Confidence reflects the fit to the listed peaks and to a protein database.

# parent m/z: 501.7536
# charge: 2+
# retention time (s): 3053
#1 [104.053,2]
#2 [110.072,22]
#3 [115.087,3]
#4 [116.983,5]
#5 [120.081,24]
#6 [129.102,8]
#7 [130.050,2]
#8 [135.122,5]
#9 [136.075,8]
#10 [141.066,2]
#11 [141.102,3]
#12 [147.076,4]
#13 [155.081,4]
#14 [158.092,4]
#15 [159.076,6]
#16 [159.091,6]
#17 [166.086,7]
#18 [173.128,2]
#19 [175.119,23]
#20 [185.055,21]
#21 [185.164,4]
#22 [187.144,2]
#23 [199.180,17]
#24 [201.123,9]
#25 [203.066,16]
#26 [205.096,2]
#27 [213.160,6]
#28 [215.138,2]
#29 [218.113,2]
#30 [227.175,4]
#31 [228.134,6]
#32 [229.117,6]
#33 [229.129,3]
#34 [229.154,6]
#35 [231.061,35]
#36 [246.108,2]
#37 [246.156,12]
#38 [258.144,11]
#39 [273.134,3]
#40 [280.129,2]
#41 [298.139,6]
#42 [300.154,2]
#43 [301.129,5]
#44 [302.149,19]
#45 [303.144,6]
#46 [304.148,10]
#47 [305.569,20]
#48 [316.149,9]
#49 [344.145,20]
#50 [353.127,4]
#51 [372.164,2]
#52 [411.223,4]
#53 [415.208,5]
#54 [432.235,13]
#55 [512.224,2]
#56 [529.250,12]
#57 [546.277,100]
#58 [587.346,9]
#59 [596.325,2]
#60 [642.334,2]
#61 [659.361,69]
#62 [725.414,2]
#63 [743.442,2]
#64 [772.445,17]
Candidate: DDLINWAR
Probability: 0.99
Calculated monoisotopic mass: 1001.4930 Da
Precursor error: -0.4 ppm
Matched intensity: 61%
Bonds covered: 6 of 7
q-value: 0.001
Organism: Mus musculus
Precursor neutral mass: 1001.493 Da
Termini: one end was not made by the enzyme
Marked peaks: y1-NH3 158.092; imm. W 159.091; y1 175.119; internal LI-CO 199.180; internal DL-CO 201.123; a2 203.066; internal LI 227.175; internal IN 228.134; internal DL 229.117; y2-NH3 229.129; b2 231.061; y2 246.156; internal NW-CO 273.134; internal NW 301.129; a3 316.149; b3 344.145; internal NWA 372.164; y3-NH3 415.208; y3 432.235; y4-NH3 529.250; y4 546.277; y5-NH3 642.334; y5 659.361; y6 772.445

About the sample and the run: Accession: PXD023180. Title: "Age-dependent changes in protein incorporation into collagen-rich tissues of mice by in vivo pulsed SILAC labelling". Organism of origin: Mus musculus. The sample: treatment: pulsed SILAC heavy lysine diet. Proteins were proteolysed with trypsin. MS/MS fragmentation: HCD.